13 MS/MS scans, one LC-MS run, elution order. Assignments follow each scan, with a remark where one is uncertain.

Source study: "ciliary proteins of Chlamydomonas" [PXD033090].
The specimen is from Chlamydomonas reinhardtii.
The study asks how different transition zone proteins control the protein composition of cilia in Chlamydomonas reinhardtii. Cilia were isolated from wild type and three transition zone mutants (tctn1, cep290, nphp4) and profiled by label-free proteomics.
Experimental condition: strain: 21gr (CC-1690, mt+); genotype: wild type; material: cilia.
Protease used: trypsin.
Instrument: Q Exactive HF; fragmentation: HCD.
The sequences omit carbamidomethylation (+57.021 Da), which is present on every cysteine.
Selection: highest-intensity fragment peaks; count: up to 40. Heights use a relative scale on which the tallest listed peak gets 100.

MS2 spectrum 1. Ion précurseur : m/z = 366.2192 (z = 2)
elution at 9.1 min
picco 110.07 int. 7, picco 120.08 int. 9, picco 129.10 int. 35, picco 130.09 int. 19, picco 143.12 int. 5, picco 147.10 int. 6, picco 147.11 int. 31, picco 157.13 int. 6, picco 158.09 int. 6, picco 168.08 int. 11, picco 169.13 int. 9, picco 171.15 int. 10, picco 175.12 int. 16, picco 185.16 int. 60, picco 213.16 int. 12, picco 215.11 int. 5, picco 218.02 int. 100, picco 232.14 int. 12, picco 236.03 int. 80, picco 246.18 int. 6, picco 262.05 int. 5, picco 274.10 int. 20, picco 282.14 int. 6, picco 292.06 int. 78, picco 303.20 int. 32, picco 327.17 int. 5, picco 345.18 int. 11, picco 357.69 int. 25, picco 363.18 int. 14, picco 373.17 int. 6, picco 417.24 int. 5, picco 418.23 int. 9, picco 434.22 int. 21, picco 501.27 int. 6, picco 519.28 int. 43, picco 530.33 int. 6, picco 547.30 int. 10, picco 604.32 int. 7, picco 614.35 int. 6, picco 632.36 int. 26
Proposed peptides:
* VGSELVK (medium)
Observed mass: 730.424 Da
Peak annotations:
129.10 → a2+
130.09 → y1-NH3+
147.11 → y1+
246.18 → y2+
345.18 → a4+
373.17 → b4+
614.35 → y6-H2O+
632.36 → y6+
Probable second peptide in the scan: QGLAMGR, 2+, precursor 366.70. Ions: y1+ 175.12, y2+ 232.14, y3+ 363.18, y4+ 434.22, y5+ 547.30, y6+ 604.32

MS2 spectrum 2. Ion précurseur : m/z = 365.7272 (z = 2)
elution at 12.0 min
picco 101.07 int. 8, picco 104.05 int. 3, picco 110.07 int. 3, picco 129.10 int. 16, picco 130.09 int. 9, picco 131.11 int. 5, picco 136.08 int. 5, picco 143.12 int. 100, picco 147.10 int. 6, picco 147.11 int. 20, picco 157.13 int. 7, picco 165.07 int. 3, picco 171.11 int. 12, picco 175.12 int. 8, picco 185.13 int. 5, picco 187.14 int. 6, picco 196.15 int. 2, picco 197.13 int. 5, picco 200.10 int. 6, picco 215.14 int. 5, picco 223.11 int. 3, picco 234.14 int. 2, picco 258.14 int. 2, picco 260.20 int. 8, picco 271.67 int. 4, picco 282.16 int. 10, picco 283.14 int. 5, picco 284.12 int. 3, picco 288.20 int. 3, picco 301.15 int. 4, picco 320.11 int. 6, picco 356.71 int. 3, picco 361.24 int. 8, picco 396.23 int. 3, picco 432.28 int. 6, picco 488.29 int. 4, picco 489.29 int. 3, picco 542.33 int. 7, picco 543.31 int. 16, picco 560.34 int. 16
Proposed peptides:
* GIQATLK (fairly high)
Modifications: none
Calculated mass: 729.4385 Da
Error: +1.9 ppm
Observed mass: 729.440 Da
Residues the ladder does not order: G1-I2
Peak annotations:
101.07 → imm. Q
129.10 → y1-H2O+
130.09 → y1-NH3+
143.12 → a2+
147.11 → y1+
171.11 → b2+
187.14 → internal-TL-CO
197.13 → internal-TL-H2O
200.10 → internal-QA
215.14 → internal-TL
260.20 → y2+
271.67 → y5-H2O++
283.14 → internal-QAT-H2O
301.15 → internal-QAT
361.24 → y3+
432.28 → y4+
542.33 → y5-H2O+
543.31 → y5-NH3+
560.34 → y5+

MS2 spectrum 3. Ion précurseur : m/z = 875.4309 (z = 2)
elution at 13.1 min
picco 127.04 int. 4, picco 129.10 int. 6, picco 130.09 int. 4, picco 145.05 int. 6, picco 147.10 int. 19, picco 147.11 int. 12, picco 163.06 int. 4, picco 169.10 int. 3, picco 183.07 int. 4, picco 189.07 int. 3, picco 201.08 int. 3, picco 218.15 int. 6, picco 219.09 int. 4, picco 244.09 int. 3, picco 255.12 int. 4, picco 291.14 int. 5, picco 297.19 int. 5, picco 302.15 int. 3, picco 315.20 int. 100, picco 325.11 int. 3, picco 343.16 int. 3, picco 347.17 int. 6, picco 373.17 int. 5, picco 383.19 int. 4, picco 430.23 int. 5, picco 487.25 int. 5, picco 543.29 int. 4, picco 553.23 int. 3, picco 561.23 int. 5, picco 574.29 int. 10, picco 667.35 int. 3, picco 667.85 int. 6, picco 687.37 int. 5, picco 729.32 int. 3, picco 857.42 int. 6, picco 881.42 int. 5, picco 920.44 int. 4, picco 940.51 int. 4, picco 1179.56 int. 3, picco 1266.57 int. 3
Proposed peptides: unknown
Observed mass: 1748.847 Da

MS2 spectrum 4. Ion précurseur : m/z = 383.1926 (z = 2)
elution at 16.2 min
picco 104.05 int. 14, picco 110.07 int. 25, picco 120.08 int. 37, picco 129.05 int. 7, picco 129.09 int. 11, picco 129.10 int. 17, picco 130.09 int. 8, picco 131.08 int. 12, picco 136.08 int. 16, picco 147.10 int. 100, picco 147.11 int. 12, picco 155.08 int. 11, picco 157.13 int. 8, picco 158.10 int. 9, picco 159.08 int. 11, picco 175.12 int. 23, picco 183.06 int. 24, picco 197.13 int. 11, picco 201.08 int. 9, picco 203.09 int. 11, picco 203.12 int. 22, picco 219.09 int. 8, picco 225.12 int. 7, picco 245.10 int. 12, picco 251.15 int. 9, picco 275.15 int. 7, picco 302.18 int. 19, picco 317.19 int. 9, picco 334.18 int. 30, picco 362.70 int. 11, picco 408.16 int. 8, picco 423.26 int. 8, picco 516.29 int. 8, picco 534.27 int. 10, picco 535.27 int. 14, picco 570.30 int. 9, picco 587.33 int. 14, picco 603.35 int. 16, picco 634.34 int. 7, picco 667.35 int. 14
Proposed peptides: unassigned
Observed mass: 764.371 Da

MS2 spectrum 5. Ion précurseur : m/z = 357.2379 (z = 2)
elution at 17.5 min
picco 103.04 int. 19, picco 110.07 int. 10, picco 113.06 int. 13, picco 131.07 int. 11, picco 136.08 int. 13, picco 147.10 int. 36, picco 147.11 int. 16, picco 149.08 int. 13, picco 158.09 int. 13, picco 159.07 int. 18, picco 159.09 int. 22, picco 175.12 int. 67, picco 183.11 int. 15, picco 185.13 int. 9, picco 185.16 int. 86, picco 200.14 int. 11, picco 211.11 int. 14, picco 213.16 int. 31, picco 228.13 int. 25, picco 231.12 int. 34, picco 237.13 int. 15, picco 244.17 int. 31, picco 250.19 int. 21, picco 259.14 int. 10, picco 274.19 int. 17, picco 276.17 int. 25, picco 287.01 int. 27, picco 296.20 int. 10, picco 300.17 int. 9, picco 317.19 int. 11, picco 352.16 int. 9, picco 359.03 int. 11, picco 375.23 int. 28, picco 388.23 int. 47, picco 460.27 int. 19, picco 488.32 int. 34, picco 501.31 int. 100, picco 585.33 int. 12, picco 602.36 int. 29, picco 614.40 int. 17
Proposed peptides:
* VLLAAAR (fairly high)
Modifications: none
Calculated mass: 712.4596 Da
Error: +2.4 ppm
Observed mass: 712.461 Da
Residues the ladder does not order: none
Peak annotations:
158.09 → y1-NH3+
175.12 → y1+
185.16 → a2+
213.16 → b2+
300.17 → y3-NH3+
317.19 → y3+
388.23 → y4+
501.31 → y5+
614.40 → y6+

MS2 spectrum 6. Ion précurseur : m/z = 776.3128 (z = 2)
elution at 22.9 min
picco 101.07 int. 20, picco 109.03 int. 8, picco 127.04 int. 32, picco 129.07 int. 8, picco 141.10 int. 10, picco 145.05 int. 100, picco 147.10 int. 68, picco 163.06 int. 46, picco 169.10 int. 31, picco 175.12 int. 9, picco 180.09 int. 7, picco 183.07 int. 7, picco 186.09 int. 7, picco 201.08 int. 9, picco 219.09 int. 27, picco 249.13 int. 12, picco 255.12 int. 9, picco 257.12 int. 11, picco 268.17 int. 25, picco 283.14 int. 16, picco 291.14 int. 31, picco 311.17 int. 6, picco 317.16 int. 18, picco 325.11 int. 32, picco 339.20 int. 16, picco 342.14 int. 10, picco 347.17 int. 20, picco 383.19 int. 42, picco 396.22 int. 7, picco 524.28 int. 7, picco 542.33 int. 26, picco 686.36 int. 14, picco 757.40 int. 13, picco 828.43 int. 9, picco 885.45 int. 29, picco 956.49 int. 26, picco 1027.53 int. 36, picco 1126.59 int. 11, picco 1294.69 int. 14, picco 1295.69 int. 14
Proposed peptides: no peptide assigned
Observed mass: 1550.611 Da
Seems to contain ions of: AGQPAVAAGAAGTGPAGAR, 2+, precursor 775.91. Ions: b2+ 129.07, y1+ 175.12, b3+ 257.12, b6+ 524.28, y8+ 686.36, y9+ 757.40, y10+ 828.43, y11+ 885.45, y12+ 956.49, y13+ 1027.53, y14+ 1126.59, y16+ 1294.69

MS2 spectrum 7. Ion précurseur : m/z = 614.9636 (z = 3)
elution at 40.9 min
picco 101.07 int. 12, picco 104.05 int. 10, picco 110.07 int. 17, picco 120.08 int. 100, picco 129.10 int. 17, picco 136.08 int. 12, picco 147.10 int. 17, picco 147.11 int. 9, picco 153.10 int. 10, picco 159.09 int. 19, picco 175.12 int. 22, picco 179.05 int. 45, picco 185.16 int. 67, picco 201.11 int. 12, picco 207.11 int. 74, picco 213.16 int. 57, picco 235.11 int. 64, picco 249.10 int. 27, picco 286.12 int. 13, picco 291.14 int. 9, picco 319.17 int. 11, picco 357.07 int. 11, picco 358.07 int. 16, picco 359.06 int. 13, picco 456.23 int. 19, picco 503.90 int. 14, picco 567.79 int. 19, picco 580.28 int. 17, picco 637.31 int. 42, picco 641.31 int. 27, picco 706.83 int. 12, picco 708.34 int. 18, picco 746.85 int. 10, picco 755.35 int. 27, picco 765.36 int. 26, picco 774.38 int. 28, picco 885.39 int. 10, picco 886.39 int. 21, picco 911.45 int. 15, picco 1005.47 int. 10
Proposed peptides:
* SFVPMGQGQHGGGGSGGGLR (fairly high)
Modifications: none
Calculated mass: 1841.8591 Da
Error: +5.3 ppm
Observed mass: 1841.869 Da
Residues the ladder does not order: S1-F2, G6-Q9, G11-L19
Peak annotations:
101.07 → imm. Q
104.05 → imm. M
110.07 → imm. H
120.08 → imm. F
175.12 → y1+
207.11 → a2+
235.11 → b2+
286.12 → internal-PMG
456.23 → y11++
503.90 → y17+++
641.31 → y15++
706.83 → y16++
746.85 → y17-NH3++
755.35 → y17++
774.38 → y10+
911.45 → y11+

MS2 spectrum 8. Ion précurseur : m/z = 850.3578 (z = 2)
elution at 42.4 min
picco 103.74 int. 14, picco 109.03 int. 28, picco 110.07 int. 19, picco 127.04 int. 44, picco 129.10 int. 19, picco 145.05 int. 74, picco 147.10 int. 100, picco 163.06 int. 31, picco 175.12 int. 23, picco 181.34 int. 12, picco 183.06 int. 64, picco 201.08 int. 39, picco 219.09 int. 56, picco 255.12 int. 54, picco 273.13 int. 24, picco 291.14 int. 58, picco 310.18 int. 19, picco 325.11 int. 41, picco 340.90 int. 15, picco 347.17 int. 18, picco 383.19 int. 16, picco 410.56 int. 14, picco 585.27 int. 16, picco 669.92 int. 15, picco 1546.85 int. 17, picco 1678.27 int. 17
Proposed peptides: unidentified
Observed mass: 1698.701 Da

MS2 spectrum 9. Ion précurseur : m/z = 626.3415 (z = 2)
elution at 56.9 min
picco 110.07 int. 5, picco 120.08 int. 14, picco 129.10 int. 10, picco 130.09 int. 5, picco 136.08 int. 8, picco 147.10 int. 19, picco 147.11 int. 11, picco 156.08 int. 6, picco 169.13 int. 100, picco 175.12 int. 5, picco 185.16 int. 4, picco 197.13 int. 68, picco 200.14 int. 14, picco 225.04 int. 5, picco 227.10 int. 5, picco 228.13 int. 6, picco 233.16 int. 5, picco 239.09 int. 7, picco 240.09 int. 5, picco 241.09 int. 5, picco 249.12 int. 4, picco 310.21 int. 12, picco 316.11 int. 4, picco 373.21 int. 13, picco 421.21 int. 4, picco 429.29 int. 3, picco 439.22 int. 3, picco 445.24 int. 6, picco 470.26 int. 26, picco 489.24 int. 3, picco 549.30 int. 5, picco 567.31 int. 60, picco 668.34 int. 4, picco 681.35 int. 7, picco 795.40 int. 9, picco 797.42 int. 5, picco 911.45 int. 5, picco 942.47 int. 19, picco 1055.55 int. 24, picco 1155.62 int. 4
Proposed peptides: not identified
Observed mass: 1250.668 Da

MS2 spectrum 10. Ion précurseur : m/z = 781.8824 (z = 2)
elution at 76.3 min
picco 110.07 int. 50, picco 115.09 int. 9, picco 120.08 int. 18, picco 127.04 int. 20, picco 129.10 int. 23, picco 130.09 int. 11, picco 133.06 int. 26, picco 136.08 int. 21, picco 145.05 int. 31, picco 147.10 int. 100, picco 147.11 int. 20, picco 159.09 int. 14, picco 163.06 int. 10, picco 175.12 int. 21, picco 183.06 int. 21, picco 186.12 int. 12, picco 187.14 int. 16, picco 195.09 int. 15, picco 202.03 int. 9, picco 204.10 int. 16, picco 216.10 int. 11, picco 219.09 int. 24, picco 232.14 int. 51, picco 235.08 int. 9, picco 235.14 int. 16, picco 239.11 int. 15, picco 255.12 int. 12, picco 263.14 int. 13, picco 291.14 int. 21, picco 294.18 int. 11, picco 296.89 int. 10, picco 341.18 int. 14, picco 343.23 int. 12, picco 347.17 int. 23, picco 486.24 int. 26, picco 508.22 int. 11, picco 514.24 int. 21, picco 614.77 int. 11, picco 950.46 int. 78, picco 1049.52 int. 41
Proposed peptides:
* VYNHVFEVVEDGR (medium)
Observed mass: 1561.750 Da
Peak annotations:
110.07 → imm. H
120.08 → imm. F
136.08 → imm. Y
175.12 → y1+
232.14 → y2+
235.14 → a2+
263.14 → b2+
347.17 → y3+
486.24 → b8-NH3++
514.24 → b4+
950.46 → y8+
1049.52 → y9+

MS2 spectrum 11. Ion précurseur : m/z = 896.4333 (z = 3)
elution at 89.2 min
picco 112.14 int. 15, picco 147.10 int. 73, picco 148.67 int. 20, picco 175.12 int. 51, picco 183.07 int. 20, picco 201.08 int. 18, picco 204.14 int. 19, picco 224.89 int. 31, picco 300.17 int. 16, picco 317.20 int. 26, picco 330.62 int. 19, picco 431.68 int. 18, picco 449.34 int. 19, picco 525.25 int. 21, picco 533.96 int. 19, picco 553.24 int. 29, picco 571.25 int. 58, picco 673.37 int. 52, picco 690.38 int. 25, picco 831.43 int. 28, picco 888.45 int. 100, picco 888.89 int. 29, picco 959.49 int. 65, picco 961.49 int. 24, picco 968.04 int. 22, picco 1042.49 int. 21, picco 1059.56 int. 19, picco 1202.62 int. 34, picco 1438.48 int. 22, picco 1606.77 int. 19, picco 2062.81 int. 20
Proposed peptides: no reliable match
Observed mass: 2686.278 Da

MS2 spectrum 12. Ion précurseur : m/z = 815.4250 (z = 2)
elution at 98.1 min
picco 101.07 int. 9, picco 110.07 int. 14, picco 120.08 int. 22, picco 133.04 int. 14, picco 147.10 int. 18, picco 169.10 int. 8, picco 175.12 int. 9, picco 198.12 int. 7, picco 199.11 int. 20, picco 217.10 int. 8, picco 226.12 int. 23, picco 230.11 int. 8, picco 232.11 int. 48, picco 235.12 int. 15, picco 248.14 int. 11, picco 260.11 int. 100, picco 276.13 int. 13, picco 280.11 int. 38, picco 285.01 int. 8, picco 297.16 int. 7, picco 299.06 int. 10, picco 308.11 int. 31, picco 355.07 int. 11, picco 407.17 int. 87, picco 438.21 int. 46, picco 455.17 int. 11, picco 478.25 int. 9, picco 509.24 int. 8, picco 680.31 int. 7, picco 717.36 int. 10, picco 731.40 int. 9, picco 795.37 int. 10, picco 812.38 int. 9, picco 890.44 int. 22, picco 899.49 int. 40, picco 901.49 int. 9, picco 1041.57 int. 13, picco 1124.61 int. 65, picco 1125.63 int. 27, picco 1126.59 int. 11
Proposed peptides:
* CVFVPQPAGAGSLAAGK (medium)
Observed mass: 1628.835 Da
Peak annotations:
101.07 → imm. Q
120.08 → imm. F
133.04 → a1+
169.10 → internal-PA
198.12 → internal-PQ-CO
226.12 → internal-PQ
232.11 → a2+
260.11 → b2+
297.16 → internal-QPA
407.17 → b3+
731.40 → y9+
899.49 → y11+
1124.61 → y13+

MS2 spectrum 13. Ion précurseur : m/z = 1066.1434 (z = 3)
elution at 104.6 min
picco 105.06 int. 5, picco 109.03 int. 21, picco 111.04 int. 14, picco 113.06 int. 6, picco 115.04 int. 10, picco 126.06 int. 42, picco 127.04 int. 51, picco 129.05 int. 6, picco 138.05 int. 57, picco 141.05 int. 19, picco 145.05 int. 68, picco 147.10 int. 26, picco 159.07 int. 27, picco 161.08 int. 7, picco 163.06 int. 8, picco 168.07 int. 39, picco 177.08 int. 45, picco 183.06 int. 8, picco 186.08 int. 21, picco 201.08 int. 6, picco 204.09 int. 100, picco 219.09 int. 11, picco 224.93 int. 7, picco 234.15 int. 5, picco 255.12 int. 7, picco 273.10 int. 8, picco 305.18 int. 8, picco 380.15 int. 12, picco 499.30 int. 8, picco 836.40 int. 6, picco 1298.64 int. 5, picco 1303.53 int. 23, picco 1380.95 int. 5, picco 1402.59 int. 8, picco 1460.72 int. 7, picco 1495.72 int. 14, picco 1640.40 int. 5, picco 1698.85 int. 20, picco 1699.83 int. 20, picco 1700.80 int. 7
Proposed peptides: not identified
Observed mass: 3195.408 Da